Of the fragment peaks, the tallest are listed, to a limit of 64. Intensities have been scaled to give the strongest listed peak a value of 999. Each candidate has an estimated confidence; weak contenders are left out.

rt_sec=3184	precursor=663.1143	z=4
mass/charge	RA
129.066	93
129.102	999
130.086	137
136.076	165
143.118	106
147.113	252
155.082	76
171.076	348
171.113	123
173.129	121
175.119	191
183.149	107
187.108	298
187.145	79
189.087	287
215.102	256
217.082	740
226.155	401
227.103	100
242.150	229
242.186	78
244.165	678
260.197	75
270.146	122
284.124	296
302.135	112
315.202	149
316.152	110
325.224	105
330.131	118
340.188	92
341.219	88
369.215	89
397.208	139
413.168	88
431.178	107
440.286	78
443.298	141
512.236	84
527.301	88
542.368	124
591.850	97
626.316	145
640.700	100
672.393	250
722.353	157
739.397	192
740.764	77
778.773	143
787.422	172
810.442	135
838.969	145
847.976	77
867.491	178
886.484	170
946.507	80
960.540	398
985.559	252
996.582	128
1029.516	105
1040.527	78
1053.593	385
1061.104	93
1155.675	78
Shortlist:
* TDVDVSLPKVEGDLKGPEIDVKAPK	firm, 99%
PTMs: none; Calculated monoisotopic mass: 2648.4273 Da; Share of listed intensity explained: 58%; Bonds covered: 12 of 24; Precursor neutral mass: 2648.428 Da
Matched peaks: 129.102 [y1-H2O], 130.086 [y1-NH3], 147.113 [y1], 189.087 [a2], 217.082 [b2], 226.155 [y2-H2O], 244.165 [y2], 284.124 [int(GPE)], 302.135 [int(DVS)], 315.202 [y3], 316.152 [b3], 325.224 [int(PKV)], 330.131 [int(DVD)], 340.188 [int(PEI)], 397.208 [int(GPEI)], 413.168 [b4-H2O], 431.178 [b4], 443.298 [y4], 512.236 [b5-H2O], 527.301 [y10++], 542.368 [y5], 626.316 [int(PKVEGD)], 640.700 [y18+++], 778.773 [y22+++], 838.969 [y16-H2O++], 847.976 [y16++], 960.540 [y18++], 996.582 [y9], 1053.593 [y10]

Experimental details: Sample species: Homo sapiens. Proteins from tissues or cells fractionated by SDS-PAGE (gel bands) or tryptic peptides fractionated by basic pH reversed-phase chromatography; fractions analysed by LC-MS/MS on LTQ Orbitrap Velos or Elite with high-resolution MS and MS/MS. Experimental condition: clinical group: histologically normal; time: fetal; material: ovary; extract: basic reversed-phase peptide fractionation; method: basic reversed-phase fractionation, LTQ Orbitrap Elite; fraction: 06. Proteolysis was carried out with trypsin. Fragmentation used: HCD.